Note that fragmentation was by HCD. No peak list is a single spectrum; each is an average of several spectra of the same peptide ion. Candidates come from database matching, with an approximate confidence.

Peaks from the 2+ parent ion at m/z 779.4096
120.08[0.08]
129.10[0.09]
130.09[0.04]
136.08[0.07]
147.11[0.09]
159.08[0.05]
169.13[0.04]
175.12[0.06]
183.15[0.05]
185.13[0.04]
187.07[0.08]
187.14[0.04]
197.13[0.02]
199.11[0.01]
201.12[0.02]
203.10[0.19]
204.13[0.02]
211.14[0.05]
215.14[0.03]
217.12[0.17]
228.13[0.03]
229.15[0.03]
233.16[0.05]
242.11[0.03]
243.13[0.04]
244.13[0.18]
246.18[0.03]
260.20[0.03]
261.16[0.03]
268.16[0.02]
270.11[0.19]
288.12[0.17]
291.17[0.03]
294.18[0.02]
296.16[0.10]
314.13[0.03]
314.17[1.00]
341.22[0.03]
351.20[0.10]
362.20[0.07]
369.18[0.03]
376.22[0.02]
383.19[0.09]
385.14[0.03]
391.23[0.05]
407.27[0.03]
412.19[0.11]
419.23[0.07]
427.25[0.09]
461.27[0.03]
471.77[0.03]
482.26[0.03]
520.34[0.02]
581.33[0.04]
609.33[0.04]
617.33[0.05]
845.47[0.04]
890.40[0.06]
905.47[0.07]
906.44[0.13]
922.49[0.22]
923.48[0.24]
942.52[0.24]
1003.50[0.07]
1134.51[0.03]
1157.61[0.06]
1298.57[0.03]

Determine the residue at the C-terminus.
That is lysine (K).

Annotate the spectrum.
129.10 -> y1-H2O+ | 130.09 -> y1-NH3+ | 147.11 -> y1+ | 159.08 -> a2+ | 187.07 -> b2+ | 204.13 -> y2+ | 270.11 -> b3-H2O+ | 288.12 -> b3+ | 291.17 -> y3+ | 314.13 -> internal TPN(deam) | 362.20 -> y4+ | 369.18 -> internal PN(deam)GV | 383.19 -> b4-H2O+ | 461.27 -> y5+ | 471.77 -> y10++ | 482.26 -> internal PN(deam)GVL | 581.33 -> internal PN(deam)GVLV | 845.47 -> y9+ | 942.52 -> y10+ | 1157.61 -> y12+

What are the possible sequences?
DATINTPN(deam)GVLVASGK (99%)

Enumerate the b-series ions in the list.
b2 and b3.

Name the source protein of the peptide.
Ribosome-associated inhibitor A (raiA, P0AD49), residues 51 to 66.